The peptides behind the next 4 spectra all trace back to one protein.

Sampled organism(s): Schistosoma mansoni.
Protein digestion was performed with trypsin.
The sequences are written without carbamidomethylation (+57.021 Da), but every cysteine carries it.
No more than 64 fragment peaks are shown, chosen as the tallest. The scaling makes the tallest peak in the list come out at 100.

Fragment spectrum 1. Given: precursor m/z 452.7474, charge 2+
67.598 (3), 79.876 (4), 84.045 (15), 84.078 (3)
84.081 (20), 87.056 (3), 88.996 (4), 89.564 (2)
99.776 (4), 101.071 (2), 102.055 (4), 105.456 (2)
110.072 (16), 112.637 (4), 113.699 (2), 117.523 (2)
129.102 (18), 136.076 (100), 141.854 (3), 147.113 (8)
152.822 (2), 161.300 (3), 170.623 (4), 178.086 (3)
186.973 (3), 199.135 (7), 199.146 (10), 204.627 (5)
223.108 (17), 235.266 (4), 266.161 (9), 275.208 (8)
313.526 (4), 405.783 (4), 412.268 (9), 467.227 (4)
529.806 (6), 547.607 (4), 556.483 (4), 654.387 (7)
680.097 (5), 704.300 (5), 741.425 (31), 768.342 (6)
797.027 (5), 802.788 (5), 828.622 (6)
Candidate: YSELHKK - 98%
Ion assignments:
147.113 → y1 +K
275.208 → y2 +K
412.268 → y3 +H
654.387 → y5 +EL
741.425 → y6 +S
129.102 → y1-H2O
223.108 → a2
266.161 → internal HK
467.227 → internal SELH
84.045 → immonium E-H2O
84.081 → immonium K-NH3
102.055 → immonium E
110.072 → immonium H
136.076 → immonium Y

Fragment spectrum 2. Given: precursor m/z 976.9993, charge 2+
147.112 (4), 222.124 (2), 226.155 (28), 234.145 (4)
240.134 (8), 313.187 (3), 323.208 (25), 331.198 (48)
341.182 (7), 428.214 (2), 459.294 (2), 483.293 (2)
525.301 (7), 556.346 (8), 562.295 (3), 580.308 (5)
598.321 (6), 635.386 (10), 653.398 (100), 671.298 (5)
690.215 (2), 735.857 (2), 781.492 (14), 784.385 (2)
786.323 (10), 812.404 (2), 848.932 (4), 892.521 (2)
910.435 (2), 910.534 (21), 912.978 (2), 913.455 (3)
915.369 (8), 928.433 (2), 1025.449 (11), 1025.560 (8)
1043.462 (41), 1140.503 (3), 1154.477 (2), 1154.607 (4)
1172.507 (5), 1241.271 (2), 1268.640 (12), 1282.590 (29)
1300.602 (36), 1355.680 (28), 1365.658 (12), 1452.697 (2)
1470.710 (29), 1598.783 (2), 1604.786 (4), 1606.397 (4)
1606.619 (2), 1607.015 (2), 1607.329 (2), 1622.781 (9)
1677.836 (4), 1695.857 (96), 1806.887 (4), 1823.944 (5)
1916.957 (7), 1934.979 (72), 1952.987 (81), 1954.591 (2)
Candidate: EKPKDSNEDEKPPKPSK - 99%
Ion assignments:
147.112 → y1 +K
234.145 → y2 +S
331.198 → y3 +P
459.294 → y4 +K
556.346 → y5 +P
653.398 → y6 +P
781.492 → y7 +K
910.534 → y8 +E
1025.560 → y9 +D
1154.607 → y10 +E
1268.640 → y11 +N
1355.680 → y12 +S
1470.710 → y13 +D
735.857 → y13++
1695.857 → y15 +PK
1823.944 → y16 +K
483.293 → b4
598.321 → b5 +D
928.433 → b8 +SNE
1043.462 → b9 +D
1172.507 → b10 +E
1300.602 → b11 +K
1806.887 → b16
313.187 → y3-H2O
635.386 → y6-H2O
892.521 → y8-H2O
1452.697 → y13-H2O
1677.836 → y15-H2O
240.134 → b2-H2O
580.308 → b5-H2O
910.435 → b8-H2O
1025.449 → b9-H2O
1282.590 → b11-H2O
1604.786 → b14-H2O
1952.987 → parent
226.155 → internal KP
323.208 → internal KPP
341.182 → internal PKD
428.214 → internal PKDS
671.298 → internal PKDSNE

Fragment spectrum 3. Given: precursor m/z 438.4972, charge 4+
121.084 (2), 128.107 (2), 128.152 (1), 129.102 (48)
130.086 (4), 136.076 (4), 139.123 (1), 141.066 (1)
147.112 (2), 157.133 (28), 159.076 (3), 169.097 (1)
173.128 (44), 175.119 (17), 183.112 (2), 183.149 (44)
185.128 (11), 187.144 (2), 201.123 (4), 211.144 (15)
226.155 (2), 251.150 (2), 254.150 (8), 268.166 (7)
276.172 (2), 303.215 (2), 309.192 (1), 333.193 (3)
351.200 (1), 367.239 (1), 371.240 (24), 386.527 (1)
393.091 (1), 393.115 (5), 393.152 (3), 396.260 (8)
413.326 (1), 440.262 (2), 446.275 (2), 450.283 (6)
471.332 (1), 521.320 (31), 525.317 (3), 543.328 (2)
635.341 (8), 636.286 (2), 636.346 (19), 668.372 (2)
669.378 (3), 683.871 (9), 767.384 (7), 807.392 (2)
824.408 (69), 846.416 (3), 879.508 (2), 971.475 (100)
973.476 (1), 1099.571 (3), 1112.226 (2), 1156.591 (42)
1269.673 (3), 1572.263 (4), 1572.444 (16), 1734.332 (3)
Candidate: LASLPLGKFGMDAFKR - 99%
Ion assignments:
175.119 → y1 +R
303.215 → y2 +K
450.283 → y3 +F
521.320 → y4 +A
636.346 → y5 +D
767.384 → y6 +M
824.408 → y7 +G
971.475 → y8 +F
1099.571 → y9 +K
1156.591 → y10 +G
1269.673 → y11 +L
635.341 → y11++
683.871 → y12++ +P
185.128 → b2 +LA
254.150 → b3-H2O
157.133 → a2
141.066 → internal AS-H2O
159.076 → internal AS
173.128 → internal SL-CO
183.112 → internal SL-H2O
183.149 → internal LP-CO
201.123 → internal SL
211.144 → internal LP
268.166 → internal PLG
276.172 → internal KF
333.193 → internal GKF
396.260 → internal PLGK
446.275 → internal LGKF
543.328 → internal PLGKF

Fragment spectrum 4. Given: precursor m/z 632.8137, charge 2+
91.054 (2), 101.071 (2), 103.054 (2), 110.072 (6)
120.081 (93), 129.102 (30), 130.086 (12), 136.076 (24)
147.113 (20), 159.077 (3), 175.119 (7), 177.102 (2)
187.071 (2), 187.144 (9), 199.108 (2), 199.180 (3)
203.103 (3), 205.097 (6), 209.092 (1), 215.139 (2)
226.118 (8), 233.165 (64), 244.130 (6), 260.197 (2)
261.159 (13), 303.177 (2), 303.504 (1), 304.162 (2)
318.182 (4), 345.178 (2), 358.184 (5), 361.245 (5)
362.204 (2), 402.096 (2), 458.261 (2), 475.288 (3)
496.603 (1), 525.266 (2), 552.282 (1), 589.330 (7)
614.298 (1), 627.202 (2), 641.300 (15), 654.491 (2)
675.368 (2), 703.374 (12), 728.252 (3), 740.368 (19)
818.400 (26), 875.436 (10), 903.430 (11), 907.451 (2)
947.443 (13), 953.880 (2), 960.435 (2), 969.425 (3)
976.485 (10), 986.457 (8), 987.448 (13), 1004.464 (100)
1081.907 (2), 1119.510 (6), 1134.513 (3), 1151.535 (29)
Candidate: IFGEDNNNTIK - 99%
Ion assignments:
147.113 → y1 +K
260.197 → y2 +I
361.245 → y3 +T
475.288 → y4 +N
589.330 → y5 +N
703.374 → y6 +N
818.400 → y7 +D
947.443 → y8 +E
1004.464 → y9 +G
1151.535 → y10 +F
261.159 → b2 +IF
318.182 → b3 +G
129.102 → y1-H2O
130.086 → y1-NH3
458.261 → y4-NH3
986.457 → y9-H2O
987.448 → y9-NH3
1134.513 → y10-NH3
233.165 → a2
159.077 → internal GE-CO
177.102 → internal FG-CO
187.071 → internal GE
187.144 → internal TI-CO
205.097 → internal FG
215.139 → internal TI
120.081 → immonium F

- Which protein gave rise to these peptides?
  Elongation factor 1-gamma, putative (G4LXB1).

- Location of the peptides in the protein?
  YSELHKK (216-222), EKPKDSNEDEKPPKPSK (246-262), LASLPLGKFGMDAFKR (265-280), IFGEDNNNTIK (346-356).

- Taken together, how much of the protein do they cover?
  Coverage 12% (51/417 residues).